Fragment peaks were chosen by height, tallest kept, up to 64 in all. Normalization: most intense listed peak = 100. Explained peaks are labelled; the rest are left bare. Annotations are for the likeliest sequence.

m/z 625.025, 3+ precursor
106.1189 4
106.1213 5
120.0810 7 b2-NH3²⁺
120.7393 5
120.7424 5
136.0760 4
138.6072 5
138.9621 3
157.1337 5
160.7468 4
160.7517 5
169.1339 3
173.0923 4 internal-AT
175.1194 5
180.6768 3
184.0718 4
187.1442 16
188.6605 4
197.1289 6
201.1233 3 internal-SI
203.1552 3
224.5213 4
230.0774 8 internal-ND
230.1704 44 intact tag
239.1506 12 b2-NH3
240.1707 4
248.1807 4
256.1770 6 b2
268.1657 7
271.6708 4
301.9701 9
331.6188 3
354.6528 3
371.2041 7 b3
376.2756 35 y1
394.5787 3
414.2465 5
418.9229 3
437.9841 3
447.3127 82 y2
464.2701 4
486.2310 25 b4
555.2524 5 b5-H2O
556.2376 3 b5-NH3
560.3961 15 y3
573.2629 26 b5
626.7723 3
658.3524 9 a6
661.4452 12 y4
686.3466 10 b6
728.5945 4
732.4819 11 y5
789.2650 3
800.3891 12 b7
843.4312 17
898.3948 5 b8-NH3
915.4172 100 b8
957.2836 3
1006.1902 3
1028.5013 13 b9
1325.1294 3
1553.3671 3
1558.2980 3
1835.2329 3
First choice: VRDDSINDLIATIAK(+229.16) (0.99)
Modified residues: a TMT 6/10/11-plex tag on K15
Formula: C78[13C]4H142N21[15N]O27
Theoretical neutral mass: 1872.0519 Da
Share of listed intensity explained: 71%
Bond coverage: 13 of 14
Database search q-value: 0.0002
Order not shown by the fragments: V1-R2

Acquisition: The biological source of the sample is Drosophila melanogaster. Sample details: material: whole embryos; time: 3-5 h after egg laying (post-MZT); extract: iPOND streptavidin pull-down of EdU-labelled nascent chromatin; multiplexed conditions: EdU pulse and thymidine chase replicates. The enzyme used for digestion was trypsin. Fragmented by HCD.